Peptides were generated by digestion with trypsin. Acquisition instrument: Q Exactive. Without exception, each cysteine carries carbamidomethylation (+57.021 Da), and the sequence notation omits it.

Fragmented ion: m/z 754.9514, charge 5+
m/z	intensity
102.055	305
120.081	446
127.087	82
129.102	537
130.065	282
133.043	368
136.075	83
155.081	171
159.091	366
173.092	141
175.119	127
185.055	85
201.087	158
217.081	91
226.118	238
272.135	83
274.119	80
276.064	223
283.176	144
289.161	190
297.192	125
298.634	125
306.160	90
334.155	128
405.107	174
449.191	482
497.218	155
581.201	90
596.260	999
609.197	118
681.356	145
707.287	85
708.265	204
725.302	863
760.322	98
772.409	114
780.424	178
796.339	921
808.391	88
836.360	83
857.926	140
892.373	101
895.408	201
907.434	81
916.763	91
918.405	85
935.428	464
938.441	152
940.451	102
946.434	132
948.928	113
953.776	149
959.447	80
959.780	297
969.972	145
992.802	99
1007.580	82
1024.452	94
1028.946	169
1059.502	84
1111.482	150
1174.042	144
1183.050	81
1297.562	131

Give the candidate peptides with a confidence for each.
CDEGFVKVPGKPDSVVCLENDKWSEVAEFCNR [firm, 99%]

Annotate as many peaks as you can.
102.055 -> Imm-E | 120.081 -> Imm-F | 127.087 -> int. PG-CO | 133.043 -> a1 | 155.081 -> int. PG | 159.091 -> Imm-W | 173.092 -> int. AE-CO | 175.119 -> y1 | 201.087 -> int. AE | 217.081 -> int. SE | 272.135 -> y2-NH3 | 274.119 -> int. CL | 276.064 -> b2 | 283.176 -> int. PGK | 289.161 -> y2 | 298.634 -> y4^2+ | 405.107 -> b3 | 449.191 -> y3 | 581.201 -> a5 | 596.260 -> y4 | 609.197 -> b5 | 707.287 -> y5-H2O | 708.265 -> b6 | 725.302 -> y5 | 796.339 -> y6 | 808.391 -> b15^2+ | 836.360 -> b7 | 857.926 -> b16^2+ | 895.408 -> y7 | 907.434 -> a8 | 918.405 -> b8-NH3 | 935.428 -> b8 | 948.928 -> y15^2+ | 959.447 -> b25^3+ | 1024.452 -> y8 | 1028.946 -> y16^2+ | 1111.482 -> y9 | 1297.562 -> y10

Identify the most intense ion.
You are looking at y4 at m/z 596.260, which corresponds to the last 4 residues (FCNR), charge 1+.